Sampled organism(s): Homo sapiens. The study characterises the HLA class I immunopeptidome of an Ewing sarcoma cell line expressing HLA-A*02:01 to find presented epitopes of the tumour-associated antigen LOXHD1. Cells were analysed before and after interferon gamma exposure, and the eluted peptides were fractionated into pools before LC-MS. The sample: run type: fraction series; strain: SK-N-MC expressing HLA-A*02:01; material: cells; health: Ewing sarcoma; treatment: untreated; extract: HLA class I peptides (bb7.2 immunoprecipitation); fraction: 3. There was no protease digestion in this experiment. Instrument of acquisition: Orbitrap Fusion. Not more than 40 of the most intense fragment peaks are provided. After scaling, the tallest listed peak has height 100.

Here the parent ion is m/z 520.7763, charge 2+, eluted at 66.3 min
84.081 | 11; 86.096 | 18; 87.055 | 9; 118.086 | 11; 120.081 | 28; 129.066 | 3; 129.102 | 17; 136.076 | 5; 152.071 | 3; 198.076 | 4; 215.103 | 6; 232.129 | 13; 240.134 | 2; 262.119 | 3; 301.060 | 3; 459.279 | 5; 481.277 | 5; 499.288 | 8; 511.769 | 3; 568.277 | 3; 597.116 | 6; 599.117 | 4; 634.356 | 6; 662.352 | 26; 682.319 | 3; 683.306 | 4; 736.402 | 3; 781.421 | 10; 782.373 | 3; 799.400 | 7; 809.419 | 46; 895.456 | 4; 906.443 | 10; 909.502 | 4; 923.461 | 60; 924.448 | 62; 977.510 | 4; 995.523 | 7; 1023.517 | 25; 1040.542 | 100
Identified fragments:
  1040.542 precursor
  923.461 b(8)
  809.419 b(7)
  120.081 Imm-F
  662.352 b(6)
  86.096 Imm-L/I
  232.129 y(2)
  84.081 Imm-K-NH3
  118.086 y(1)
  781.421 a(7)
  906.443 b(8)-NH3
  87.055 Imm-N
  499.288 b(5)
  799.400 y(6)
  634.356 a(6)
  215.103 y(2)-NH3
  481.277 b(5)-H2O
  136.076 Imm-Y
  895.456 y(7)-NH3
  511.769 precursor-H2O++
  568.277 internal KEYF
  782.373 y(6)-NH3
  262.119 internal FN
  129.066 b(2)
Likeliest peptide: AGIKEYFNV (99%)
Chemical formula: C49H73N11O14 | Calculated monoisotopic mass: 1039.5338 Da | Error: +4.0 ppm | Matched intensity: 72% | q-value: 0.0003 | Measured neutral mass: 1039.538 Da